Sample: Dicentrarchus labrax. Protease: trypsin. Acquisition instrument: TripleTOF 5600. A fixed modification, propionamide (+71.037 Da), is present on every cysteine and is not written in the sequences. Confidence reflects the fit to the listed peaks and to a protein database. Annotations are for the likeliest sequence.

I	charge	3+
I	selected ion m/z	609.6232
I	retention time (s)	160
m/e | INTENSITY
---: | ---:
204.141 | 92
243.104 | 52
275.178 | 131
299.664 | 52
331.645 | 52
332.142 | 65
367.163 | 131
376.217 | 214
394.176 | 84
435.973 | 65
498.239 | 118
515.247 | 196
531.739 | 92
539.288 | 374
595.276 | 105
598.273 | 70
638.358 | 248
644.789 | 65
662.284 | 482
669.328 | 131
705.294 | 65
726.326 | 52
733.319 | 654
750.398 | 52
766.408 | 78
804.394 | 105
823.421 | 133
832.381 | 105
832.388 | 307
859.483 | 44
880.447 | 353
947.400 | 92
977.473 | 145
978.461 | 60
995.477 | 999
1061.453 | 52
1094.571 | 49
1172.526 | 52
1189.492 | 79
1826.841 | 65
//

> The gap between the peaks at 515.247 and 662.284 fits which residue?
Between the peaks lies a gap of 147.037, matching methionine (M) with oxidation, for which the residue mass is 147.035.

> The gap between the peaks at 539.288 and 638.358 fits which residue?
Between the peaks lies a gap of 99.070, matching valine (V), for which the residue mass is 99.068.

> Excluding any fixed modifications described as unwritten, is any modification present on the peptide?
Yes, list oxidation on M6.

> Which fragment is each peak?
376.217: y4
539.288: y5 +Y
638.358: y6 +V
766.408: y7 +Q
823.421: y8 +G
880.447: y9 +G
995.477: y10 +D
498.239: y10^2
515.247: b5
662.284: b6 +M[Oxidation]
331.645: b6^2
733.319: b7 +A
367.163: b7^2
832.388: b8 +V
947.400: b9 +D
1061.453: b11 +GG
1189.492: b12 +Q
644.789: b13^2 +V
726.326: b14^2 +Y
977.473: y10-18
978.461: y10-17
832.381: b17-17^2
804.394: a8

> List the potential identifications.
KEADAM[Oxidation]AVDGGQVYTAGK (almost certain, 99%)

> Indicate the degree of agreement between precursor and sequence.
From the calculated m/z, 609.6245, an error of -2.1 ppm follows.

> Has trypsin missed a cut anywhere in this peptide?
Number missed: 1, directly after K1.

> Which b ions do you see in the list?
b5, b6, b7, b8, b9, b11, b12, b13 and b14.

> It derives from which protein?
Serotransferrin (A0A8C4EL87), residues 418 to 435 (other genes whose proteins hold it: 6).